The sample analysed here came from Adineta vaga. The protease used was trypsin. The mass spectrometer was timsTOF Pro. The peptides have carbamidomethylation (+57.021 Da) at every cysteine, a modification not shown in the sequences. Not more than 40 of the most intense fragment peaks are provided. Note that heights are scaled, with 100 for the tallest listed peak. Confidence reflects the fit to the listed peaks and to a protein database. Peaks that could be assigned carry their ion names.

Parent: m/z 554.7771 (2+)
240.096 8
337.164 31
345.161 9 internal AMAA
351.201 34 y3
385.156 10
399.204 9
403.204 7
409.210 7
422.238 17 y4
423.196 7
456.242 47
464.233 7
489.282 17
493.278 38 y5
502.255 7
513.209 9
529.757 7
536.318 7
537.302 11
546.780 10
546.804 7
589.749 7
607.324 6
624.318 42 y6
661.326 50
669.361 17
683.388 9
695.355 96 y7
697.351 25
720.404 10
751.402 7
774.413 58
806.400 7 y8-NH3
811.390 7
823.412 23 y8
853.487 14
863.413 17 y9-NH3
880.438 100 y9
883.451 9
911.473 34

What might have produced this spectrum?
DLGQAMAAFGK
P(correct): 99%

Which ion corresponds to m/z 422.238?
At m/z 422.238 the ion is y4, which denotes the last 4 residues (AFGK), charge 1+.